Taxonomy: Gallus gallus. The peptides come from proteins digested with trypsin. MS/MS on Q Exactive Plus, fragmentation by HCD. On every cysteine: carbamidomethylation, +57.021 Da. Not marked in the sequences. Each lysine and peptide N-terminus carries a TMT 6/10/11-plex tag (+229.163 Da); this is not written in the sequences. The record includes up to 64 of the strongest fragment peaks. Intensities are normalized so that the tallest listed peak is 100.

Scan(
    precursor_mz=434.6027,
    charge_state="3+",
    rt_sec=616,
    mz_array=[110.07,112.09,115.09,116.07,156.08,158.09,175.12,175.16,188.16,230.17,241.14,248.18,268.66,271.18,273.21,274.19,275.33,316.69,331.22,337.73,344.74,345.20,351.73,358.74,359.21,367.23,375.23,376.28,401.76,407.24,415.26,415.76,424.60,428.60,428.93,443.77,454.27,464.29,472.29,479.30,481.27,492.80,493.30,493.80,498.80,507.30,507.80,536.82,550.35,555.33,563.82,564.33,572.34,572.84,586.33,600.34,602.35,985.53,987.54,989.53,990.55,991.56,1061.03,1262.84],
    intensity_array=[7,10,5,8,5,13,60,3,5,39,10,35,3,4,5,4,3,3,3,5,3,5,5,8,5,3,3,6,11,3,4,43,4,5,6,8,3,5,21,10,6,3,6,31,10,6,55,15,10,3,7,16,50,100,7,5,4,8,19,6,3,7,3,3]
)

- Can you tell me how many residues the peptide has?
  It has 7 residues.

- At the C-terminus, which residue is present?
  The residue is arginine (R).

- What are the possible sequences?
  EKNPSLR
Match probability: 0.99

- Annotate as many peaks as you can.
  {"immonium R-17": 112.09, "y1-17": 158.09, "y1": 175.12, "intact tag": 230.17, "y2-17": 271.18, "a1": 331.22, "b2^2": 358.74, "b1": 359.21, "y3": 375.23, "b3-17^2": 407.24, "b3^2": 415.76, "precursor-18^3": 428.60, "precursor-17^3": 428.93, "b4^2": 464.29, "y4": 472.29, "b5-18^2": 498.80, "b5^2": 507.80, "b6-18^2": 555.33, "y5": 586.33}

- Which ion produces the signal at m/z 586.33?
  The identity of the m/z 586.33 peak is y5: the last 5 residues (NPSLR), charge 1+.